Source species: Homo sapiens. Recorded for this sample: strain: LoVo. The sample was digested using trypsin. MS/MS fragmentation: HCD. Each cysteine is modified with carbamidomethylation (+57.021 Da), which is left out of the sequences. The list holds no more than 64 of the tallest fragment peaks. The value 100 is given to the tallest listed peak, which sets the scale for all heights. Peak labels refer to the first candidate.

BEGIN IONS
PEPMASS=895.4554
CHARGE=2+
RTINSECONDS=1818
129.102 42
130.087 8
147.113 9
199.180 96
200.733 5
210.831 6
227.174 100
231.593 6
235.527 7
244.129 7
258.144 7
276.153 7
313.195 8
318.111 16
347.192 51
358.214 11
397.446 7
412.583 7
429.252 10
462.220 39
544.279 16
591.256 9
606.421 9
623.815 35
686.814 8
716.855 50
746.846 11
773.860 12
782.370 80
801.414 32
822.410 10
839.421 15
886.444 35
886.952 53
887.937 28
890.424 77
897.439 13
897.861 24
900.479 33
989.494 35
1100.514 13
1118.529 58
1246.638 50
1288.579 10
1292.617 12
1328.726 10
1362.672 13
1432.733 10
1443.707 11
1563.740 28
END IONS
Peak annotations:
- 147.113: y1
- 276.153: y2
- 347.192: y3
- 462.220: y4
- 591.256: y5
- 890.424: y8
- 989.494: y9
- 1118.529: y10
- 1246.638: y11
- 623.815: y11++
- 716.855: y13++
- 1563.740: y14
- 782.370: y14++
- 227.174: b2
- 358.214: b3
- 429.252: b4
- 544.279: b5
- 801.414: b7
- 900.479: b8
- 1443.707: b13
- 822.410: b15++
- 129.102: y1-H2O
- 130.087: y1-NH3
- 258.144: y2-H2O
- 1100.514: y10-H2O
- 773.860: y14-NH3++
- 199.180: a2
- 886.444: precursor-H2O++
- 886.952: precursor-NH3++
- 244.129: int(DK)
- 318.111: int(MAD)
Assignment: IIMADKEVGNKEDAEK
Probability: 99%
Mods: none; Mass error: +1.9 ppm; Matched intensity: 83%; Bond coverage: 12 of 15; Organism: Homo sapiens; Order taken from the database: G9-K11